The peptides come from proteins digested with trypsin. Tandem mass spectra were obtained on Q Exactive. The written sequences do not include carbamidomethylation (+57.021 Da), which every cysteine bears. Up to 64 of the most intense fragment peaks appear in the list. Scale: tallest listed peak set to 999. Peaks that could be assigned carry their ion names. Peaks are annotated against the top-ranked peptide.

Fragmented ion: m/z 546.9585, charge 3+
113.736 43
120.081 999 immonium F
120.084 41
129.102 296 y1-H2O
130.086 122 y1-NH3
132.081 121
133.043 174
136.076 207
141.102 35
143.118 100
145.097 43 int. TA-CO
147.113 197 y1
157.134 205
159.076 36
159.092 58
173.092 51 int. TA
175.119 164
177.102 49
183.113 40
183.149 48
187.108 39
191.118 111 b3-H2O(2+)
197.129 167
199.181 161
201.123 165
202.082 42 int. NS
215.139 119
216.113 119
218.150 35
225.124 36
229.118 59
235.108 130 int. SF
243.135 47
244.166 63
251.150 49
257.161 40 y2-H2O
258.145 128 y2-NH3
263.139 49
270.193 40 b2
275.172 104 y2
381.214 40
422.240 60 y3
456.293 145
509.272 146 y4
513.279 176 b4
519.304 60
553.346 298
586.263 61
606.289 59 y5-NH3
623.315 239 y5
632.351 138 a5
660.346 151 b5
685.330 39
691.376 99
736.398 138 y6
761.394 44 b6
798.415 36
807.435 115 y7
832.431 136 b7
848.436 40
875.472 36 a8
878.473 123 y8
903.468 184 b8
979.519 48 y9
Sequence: LRENFTAALNSFQK
ID confidence: very high
Formula: C73H115N21O22
Intensity explained: 56%
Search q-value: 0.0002
Residues the ladder does not order: L1-R2, E3-N4